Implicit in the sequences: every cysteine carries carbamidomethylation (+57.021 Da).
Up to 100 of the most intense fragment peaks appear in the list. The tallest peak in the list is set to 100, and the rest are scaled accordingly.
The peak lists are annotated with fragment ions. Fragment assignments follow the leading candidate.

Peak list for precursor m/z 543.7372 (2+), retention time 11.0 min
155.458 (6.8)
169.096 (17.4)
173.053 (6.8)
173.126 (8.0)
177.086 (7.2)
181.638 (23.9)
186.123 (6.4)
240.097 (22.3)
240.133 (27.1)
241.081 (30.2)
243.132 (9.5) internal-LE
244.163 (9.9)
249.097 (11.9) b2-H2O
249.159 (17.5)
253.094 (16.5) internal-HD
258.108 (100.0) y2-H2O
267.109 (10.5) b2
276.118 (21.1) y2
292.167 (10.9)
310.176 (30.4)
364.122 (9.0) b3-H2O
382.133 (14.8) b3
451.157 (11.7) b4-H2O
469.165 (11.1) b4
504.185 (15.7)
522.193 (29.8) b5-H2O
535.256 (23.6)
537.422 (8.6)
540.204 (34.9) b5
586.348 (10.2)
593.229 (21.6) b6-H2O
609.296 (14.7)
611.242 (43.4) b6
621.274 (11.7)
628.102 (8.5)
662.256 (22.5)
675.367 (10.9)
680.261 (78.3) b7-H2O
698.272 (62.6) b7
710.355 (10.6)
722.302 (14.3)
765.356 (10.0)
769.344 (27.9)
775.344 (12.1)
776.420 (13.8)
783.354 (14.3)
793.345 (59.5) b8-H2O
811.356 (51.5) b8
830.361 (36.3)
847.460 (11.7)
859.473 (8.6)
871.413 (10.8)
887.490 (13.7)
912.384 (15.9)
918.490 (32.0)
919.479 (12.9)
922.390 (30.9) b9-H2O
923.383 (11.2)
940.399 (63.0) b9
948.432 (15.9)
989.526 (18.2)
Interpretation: EHDSAASLEQ
How sure: 0.99
Modified residues: none
Molecular formula: C43H67N13O20
Monoisotopic mass: 1085.4625 Da
Share of listed intensity explained: 52%
Backbone bonds with an ion: 8 of 9
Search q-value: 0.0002
Protein: V-type proton ATPase subunit C (VMA5, P31412)
Protein positions: 273-282
Species: Saccharomyces cerevisiae
Specificity: one end was not made by the enzyme

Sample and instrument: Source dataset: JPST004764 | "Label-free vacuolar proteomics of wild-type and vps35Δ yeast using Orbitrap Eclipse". This one is from Saccharomyces cerevisiae. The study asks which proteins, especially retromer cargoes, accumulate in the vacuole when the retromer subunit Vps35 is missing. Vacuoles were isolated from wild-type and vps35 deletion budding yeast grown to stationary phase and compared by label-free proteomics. Proteins were digested with trypsin. MS2 spectra: HCD, acquired on Orbitrap Eclipse.